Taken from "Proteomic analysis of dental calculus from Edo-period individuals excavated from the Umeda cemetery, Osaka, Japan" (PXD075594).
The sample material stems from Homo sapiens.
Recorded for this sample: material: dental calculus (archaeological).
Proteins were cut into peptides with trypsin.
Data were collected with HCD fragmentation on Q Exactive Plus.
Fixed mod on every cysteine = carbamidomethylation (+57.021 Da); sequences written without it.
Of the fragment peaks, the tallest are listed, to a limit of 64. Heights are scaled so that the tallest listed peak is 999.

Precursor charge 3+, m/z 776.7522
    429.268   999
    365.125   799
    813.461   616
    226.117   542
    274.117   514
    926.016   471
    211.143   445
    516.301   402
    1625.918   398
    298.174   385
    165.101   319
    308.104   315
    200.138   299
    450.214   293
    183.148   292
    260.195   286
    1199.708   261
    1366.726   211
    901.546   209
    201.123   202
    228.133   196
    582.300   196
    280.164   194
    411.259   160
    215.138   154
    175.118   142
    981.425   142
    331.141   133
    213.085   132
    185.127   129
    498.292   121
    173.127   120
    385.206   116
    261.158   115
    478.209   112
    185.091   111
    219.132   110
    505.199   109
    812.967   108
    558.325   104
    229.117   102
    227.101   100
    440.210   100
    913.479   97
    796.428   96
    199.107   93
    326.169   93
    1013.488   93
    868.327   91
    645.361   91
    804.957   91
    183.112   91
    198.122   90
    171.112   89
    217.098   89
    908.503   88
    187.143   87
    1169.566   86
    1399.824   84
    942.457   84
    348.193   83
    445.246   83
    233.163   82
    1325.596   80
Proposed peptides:
1. FCGLPQPETVGQLGTVLRN(+0.98)LK: fairly high
Modified residues: deamidation on N19
Elemental formula: C103H170N28O31S
Theoretical neutral mass: 2327.2308 Da
Matched intensity: 31%
Bonds covered: 8 of 20
Measured neutral mass: 2327.235 Da
Fragment matches:
b3	365.125
y15²⁺	813.461
y17²⁺	926.016
y15	1625.918
b2	308.104
a4	450.214
y2	260.195
y11	1199.708
y8	901.546
CGL internal	331.141
b4	478.209
y15-NH3²⁺	804.957
y13	1399.824